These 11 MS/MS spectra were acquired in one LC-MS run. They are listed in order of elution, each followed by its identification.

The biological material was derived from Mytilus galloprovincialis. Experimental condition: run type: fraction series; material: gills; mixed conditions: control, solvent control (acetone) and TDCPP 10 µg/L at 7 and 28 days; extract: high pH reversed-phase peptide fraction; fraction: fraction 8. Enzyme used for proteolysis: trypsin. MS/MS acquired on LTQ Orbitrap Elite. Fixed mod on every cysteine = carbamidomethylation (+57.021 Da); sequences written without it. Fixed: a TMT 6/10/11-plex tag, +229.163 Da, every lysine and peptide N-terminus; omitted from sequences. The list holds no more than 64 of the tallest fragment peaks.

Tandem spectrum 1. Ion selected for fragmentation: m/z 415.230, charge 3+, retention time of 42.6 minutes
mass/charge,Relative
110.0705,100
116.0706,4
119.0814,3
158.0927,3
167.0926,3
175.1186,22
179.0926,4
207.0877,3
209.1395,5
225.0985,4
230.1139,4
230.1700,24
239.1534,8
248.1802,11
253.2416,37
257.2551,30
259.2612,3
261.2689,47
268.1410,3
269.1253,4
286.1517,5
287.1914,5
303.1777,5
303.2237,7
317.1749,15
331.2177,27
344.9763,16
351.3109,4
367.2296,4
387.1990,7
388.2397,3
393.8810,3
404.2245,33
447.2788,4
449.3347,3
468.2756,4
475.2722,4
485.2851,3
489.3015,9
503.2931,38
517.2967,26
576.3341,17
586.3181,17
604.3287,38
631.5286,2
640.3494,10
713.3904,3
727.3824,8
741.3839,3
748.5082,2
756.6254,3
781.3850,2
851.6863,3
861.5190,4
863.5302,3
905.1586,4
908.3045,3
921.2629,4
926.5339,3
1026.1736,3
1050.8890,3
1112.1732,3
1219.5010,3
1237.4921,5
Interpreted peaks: y1 at 175.1186, y2 at 303.1777, y3 at 404.2245, y4 at 503.2931, y5 at 640.3494, y6 at 727.3824, b1 at 331.2177, b2 at 517.2967, b3 at 604.3287, b4 at 741.3839, y1-NH3 at 158.0927, y2-NH3 at 286.1517, y3-NH3 at 387.1990, y4-H2O at 485.2851, b3-H2O at 586.3181, a1 at 303.2237, a2 at 489.3015, a3 at 576.3341, a4 at 713.3904, internal SH-H2O at 207.0877, internal SH at 225.0985, internal TQ at 230.1139, immonium H at 110.0705, tag ion at 230.1700
Top candidate: TWSHVTQR
Certainty: 99%
Elemental formula: C52[13C]4H87N16[15N]O15
Explained intensity: 60%
Bond coverage: 7 of 7
Neutral mass: 1242.668 Da

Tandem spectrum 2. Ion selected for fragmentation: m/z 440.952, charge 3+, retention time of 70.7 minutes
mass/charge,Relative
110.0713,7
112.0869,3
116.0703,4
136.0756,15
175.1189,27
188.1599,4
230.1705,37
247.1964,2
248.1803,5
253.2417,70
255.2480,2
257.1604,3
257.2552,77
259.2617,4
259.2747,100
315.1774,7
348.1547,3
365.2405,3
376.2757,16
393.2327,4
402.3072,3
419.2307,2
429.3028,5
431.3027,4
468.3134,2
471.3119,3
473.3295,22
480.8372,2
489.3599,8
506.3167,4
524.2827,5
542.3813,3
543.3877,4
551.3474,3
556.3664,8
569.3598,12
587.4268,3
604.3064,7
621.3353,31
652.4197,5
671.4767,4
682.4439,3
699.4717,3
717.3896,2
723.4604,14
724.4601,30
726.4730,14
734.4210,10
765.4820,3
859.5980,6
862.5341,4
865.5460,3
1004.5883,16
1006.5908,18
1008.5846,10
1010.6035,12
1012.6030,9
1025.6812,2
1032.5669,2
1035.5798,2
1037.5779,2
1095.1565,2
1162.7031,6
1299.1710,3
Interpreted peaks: y1 at 175.1189, y4 at 524.2827, y5 at 621.3353, y6 at 734.4210, b1 at 587.4268, y2-NH3 at 257.1604, y5-NH3 at 604.3064, y6-NH3 at 717.3896, immonium R-NH3 at 112.0869, immonium Y at 136.0756, tag ion at 230.1705
Top candidate: KIPSYVR
Certainty: 90%
Elemental formula: C56[13C]8H107N13[15N]2O14
Explained intensity: 20%
Bond coverage: 4 of 6
Protein's organism: Mytilus galloprovincialis
Neutral mass: 1319.834 Da

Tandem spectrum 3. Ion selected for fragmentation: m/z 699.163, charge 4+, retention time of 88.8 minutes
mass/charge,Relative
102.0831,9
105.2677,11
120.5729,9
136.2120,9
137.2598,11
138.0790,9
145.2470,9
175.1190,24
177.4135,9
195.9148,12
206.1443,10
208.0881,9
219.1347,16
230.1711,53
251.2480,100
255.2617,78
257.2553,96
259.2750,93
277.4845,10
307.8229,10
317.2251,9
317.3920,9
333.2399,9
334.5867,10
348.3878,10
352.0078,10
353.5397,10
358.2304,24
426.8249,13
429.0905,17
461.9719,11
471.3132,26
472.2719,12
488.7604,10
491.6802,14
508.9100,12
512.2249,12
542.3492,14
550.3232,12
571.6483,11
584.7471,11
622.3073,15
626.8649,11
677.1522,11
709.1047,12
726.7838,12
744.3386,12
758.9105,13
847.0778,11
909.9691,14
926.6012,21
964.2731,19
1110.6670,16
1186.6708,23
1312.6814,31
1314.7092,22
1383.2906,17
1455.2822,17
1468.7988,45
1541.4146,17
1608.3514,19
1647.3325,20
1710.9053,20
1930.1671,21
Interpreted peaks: y1 at 175.1190, y10 at 1186.6708, y13 at 1468.7988, y15 at 1710.9053, b1 at 358.2304, b2 at 471.3132, b3 at 542.3492, tag ion at 230.1711
Top candidate: QIAAKINQPGQGGGDTGPLKR
Certainty: 90%
Elemental formula: C113[13C]12H212N33[15N]3O35
Explained intensity: 18%
Bond coverage: 7 of 20
Protein's organism: Mytilus galloprovincialis
Neutral mass: 2792.623 Da

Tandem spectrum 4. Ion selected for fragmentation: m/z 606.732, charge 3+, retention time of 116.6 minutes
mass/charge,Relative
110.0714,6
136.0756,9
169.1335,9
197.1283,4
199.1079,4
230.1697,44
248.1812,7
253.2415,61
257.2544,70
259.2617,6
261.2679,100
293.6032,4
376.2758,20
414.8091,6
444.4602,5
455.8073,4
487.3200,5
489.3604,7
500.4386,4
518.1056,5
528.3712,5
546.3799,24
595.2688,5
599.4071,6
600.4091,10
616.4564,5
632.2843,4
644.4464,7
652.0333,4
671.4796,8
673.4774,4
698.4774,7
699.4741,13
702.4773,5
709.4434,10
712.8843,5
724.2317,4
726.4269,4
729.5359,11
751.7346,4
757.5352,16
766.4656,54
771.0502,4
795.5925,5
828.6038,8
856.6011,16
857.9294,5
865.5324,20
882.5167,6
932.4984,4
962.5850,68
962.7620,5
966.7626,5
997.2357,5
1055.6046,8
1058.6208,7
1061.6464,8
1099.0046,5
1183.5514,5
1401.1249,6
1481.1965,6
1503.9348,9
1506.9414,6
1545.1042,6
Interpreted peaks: y1 at 376.2758, y2 at 489.3604, y3 at 546.3799, y4 at 709.4434, y5 at 766.4656, y6 at 865.5324, y7 at 962.5850, y8 at 1061.6464, b2 at 644.4464, b3 at 757.5352, b4 at 856.6011, y3-H2O at 528.3712, a2 at 616.4564, a3 at 729.5359, a4 at 828.6038, immonium Y at 136.0756, tag ion at 230.1697
Top candidate: GKLVPVGYGIK
Certainty: 99%
Elemental formula: C78[13C]12H151N16[15N]3O19
Explained intensity: 41%
Bond coverage: 9 of 10
Protein's organism: Mytilus galloprovincialis
Neutral mass: 1817.174 Da

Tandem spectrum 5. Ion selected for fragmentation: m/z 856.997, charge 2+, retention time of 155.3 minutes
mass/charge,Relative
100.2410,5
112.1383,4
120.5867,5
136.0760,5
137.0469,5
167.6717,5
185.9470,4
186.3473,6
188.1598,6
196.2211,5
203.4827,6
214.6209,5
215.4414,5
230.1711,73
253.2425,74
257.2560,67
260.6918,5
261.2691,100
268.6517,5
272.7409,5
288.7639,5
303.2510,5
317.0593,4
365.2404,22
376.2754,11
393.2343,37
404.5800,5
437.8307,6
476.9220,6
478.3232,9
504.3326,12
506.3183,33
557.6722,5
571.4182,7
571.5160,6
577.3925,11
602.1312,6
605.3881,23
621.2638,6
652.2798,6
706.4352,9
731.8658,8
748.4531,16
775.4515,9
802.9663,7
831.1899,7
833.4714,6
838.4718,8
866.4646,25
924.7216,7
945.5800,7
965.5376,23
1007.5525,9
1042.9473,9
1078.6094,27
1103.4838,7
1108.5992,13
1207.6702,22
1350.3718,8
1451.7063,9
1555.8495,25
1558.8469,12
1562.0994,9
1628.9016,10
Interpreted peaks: y1 at 376.2754, y2 at 504.3326, y4 at 748.4531, y6 at 1007.5525, y7 at 1108.5992, y8 at 1207.6702, b1 at 393.2343, b2 at 506.3183, b3 at 605.3881, b4 at 706.4352, b5 at 866.4646, b6 at 965.5376, b7 at 1078.6094, a1 at 365.2404, a2 at 478.3232, a3 at 577.3925, a5 at 838.4718, immonium Y at 136.0760, tag ion at 230.1711
Top candidate: YIVTCVIMQK
Certainty: 99%
Elemental formula: C72[13C]8H135N15[15N]2O19S2
Explained intensity: 43%
Bond coverage: 9 of 9
Protein's organism: Mytilus galloprovincialis
Neutral mass: 1711.979 Da

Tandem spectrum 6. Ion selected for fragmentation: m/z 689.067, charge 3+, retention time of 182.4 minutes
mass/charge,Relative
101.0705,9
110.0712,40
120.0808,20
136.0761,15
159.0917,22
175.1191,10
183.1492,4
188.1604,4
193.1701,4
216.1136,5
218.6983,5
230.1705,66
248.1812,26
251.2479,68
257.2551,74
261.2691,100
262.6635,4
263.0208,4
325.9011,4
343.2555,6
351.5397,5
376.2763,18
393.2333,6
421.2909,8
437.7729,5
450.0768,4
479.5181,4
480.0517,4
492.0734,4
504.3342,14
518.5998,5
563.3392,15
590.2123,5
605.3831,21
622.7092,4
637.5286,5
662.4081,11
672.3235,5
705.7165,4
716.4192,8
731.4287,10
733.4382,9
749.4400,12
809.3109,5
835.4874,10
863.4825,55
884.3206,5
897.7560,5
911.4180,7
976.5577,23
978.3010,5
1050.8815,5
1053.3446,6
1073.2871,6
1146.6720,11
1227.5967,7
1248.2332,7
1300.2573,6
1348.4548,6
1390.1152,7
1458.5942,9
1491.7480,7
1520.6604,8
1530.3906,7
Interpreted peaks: y1 at 376.2763, y2 at 504.3342, y3 at 605.3831, y4 at 733.4382, b1 at 393.2333, b3 at 563.3392, b4 at 662.4081, b5 at 749.4400, b6 at 863.4825, b7 at 976.5577, b9 at 1146.6720, y4-NH3 at 716.4192, b5-H2O at 731.4287, a6 at 835.4874, immonium Q at 101.0705, immonium Y at 136.0761, immonium W at 159.0917, tag ion at 230.1705
Top candidate: YLGVSNLLGWQTQK
Certainty: 99%
Elemental formula: C90[13C]8H155N21[15N]2O25
Explained intensity: 38%
Bond coverage: 11 of 13
Protein's organism: Mytilus galloprovincialis
Neutral mass: 2064.179 Da

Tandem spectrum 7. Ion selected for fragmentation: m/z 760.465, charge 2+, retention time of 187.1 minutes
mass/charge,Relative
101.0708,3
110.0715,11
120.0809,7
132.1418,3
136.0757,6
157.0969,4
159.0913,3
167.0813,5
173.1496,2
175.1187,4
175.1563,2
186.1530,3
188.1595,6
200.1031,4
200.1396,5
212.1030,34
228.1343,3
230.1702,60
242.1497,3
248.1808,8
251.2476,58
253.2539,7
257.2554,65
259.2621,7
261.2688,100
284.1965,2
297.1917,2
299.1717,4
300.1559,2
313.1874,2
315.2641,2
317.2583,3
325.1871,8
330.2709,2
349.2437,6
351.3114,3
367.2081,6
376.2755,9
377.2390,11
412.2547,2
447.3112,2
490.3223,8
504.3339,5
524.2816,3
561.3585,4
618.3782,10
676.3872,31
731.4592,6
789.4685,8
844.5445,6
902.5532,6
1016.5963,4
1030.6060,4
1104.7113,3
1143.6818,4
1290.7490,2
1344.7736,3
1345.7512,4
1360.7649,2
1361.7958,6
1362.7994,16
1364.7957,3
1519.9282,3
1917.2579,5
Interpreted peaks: y1 at 376.2755, y2 at 504.3339, y3 at 618.3782, y4 at 731.4592, y5 at 844.5445, y7 at 1030.6060, y8 at 1143.6818, b1 at 377.2390, b2 at 490.3223, b3 at 561.3585, b4 at 676.3872, b5 at 789.4685, b6 at 902.5532, b7 at 1016.5963, a1 at 349.2437, precursor at 1519.9282, internal LAD at 300.1559, immonium Q at 101.0708, immonium F at 120.0809, tag ion at 230.1702
Top candidate: FLADLLNQK
Certainty: 99%
Elemental formula: C65[13C]8H120N14[15N]2O18
Explained intensity: 31%
Bond coverage: 8 of 8
Protein's organism: Mytilus galloprovincialis
Neutral mass: 1518.915 Da

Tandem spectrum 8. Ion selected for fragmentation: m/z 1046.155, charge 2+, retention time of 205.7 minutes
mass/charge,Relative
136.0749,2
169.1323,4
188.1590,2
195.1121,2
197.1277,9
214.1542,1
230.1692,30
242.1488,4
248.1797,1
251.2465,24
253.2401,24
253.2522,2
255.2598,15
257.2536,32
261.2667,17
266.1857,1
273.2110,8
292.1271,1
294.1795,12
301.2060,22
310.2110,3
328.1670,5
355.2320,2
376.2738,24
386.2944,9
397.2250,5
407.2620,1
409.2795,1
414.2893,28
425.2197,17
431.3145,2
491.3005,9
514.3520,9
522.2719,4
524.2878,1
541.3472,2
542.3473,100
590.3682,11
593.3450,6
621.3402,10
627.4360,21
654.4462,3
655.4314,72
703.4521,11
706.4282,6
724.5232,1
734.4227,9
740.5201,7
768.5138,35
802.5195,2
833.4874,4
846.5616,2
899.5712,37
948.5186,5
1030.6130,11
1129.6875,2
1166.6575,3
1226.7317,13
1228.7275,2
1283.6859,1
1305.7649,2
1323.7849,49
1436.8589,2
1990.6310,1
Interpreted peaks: y1 at 376.2738, y2 at 491.3005, y3 at 590.3682, y4 at 703.4521, y5 at 802.5195, y6 at 899.5712, y7 at 1030.6130, y8 at 1129.6875, y9 at 1226.7317, y10 at 1323.7849, y11 at 1436.8589, b1 at 301.2060, b2 at 414.2893, b3 at 542.3473, b4 at 655.4314, b5 at 768.5138, y10-H2O at 1305.7649, a1 at 273.2110, a2 at 386.2944, a3 at 514.3520, a4 at 627.4360, a5 at 740.5201, internal PV-CO at 169.1323, internal PP at 195.1121, internal PV at 197.1277, internal IQ-CO at 214.1542, internal IQ at 242.1488, internal PPV at 294.1795, internal PVI at 310.2110, internal PVM at 328.1670, internal IQI at 355.2320, internal IPPV at 407.2620, internal PVIV at 409.2795, internal PPVM at 425.2197, internal PPVMP at 522.2719, internal PVMPV at 524.2878, internal PPVMPV at 621.3402, tag ion at 230.1692
Top candidate: AIQIIPPVMPVIVDK
Certainty: 99%
Elemental formula: C93[13C]8H173N19[15N]2O23S
Explained intensity: 77%
Bond coverage: 14 of 14
Protein's organism: Mytilus galloprovincialis
Neutral mass: 2090.295 Da

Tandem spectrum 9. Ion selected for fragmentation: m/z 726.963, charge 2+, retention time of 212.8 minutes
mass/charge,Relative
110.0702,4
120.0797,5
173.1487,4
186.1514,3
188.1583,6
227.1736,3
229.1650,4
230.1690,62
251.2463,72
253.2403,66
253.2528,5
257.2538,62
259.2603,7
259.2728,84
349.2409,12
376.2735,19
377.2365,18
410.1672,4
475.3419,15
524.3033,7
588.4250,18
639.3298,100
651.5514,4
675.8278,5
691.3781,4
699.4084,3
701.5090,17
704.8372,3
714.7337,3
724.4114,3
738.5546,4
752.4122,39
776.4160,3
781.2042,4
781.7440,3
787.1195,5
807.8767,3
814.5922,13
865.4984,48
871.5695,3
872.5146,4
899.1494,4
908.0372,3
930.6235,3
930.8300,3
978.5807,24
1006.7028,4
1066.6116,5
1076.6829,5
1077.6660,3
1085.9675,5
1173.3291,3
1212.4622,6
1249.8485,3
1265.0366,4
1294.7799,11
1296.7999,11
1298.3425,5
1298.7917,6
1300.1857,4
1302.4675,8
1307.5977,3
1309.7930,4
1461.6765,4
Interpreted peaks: y1 at 376.2735, y2 at 475.3419, y3 at 588.4250, y4 at 701.5090, y5 at 814.5922, y7 at 1076.6829, b1 at 377.2365, b2 at 524.3033, b3 at 639.3298, b4 at 752.4122, b5 at 865.4984, b6 at 978.5807, a1 at 349.2409, immonium F at 120.0797, tag ion at 230.1690
Top candidate: FFDILLVK
Certainty: 99%
Elemental formula: C67[13C]8H119N11[15N]2O15
Explained intensity: 45%
Bond coverage: 7 of 7
Protein's organism: Mytilus galloprovincialis
Neutral mass: 1451.911 Da

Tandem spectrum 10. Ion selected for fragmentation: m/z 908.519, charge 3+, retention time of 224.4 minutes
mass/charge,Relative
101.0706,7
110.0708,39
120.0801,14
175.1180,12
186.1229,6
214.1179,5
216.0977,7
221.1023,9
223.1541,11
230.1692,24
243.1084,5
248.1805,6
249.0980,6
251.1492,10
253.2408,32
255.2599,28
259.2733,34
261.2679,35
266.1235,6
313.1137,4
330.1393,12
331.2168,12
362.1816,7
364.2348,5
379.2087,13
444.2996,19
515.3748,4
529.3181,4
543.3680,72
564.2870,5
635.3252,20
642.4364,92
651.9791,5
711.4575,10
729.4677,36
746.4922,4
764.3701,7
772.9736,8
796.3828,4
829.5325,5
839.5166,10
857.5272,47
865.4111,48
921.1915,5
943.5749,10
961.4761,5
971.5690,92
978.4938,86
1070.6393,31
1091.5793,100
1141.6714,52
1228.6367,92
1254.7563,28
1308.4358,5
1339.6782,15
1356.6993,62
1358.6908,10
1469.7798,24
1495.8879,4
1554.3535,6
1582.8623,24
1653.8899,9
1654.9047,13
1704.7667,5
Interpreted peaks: y1 at 175.1180, y3 at 379.2087, y5 at 564.2870, y6 at 635.3252, y7 at 764.3701, y8 at 865.4111, y9 at 978.4938, y10 at 1091.5793, y11 at 1228.6367, y12 at 1356.6993, y13 at 1469.7798, y14 at 1582.8623, y15 at 1653.8899, b1 at 331.2168, b2 at 444.2996, b3 at 543.3680, b4 at 642.4364, b5 at 729.4677, b6 at 857.5272, b7 at 971.5690, b8 at 1070.6393, b9 at 1141.6714, b10 at 1254.7563, b12 at 1495.8879, y3-NH3 at 362.1816, y9-NH3 at 961.4761, y12-NH3 at 1339.6782, b5-H2O at 711.4575, b6-H2O at 839.5166, a3 at 515.3748, a6 at 829.5325, a7 at 943.5749, internal NV-CO at 186.1229, internal NV at 214.1179, internal SQ at 216.0977, internal HL-CO at 223.1541, internal QN at 243.1084, internal HL at 251.1492, internal QH at 266.1235, internal SQN at 330.1393, internal HLI at 364.2348, immonium Q at 101.0706, immonium H at 110.0708, immonium F at 120.0801, tag ion at 230.1692, y15 isotope at 1654.9047
Top candidate: TIVVSQNVALIQHLITEAGQGFR
Certainty: 99%
Elemental formula: C119[13C]4H204N33[15N]O35
Explained intensity: 85%
Bond coverage: 20 of 22
Neutral mass: 2722.535 Da

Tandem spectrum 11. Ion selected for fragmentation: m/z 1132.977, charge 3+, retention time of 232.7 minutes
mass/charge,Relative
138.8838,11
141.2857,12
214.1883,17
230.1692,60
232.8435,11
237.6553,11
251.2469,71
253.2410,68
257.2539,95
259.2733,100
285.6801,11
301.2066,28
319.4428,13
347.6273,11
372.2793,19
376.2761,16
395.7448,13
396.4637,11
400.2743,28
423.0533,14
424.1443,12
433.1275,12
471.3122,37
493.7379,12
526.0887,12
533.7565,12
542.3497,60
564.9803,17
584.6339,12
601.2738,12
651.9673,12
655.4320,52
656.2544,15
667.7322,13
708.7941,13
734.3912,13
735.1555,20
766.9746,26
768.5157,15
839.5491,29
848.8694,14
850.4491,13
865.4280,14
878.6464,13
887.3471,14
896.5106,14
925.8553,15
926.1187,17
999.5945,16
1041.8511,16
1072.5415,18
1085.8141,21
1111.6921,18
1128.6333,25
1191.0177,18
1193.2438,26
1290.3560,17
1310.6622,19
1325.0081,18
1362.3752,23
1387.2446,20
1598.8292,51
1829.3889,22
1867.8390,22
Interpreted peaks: y1 at 376.2761, y6 at 999.5945, y7 at 1128.6333, y11 at 1598.8292, b1 at 301.2066, b2 at 400.2743, b3 at 471.3122, b4 at 542.3497, b5 at 655.4320, b6 at 768.5157, b7 at 839.5491, a2 at 372.2793, tag ion at 230.1692
Top candidate: AVAALLAITDADKSPQMNEFLSYIK
Certainty: 90%
Elemental formula: C146[13C]12H257N32[15N]3O44S
Explained intensity: 29%
Bond coverage: 11 of 24
Neutral mass: 3395.909 Da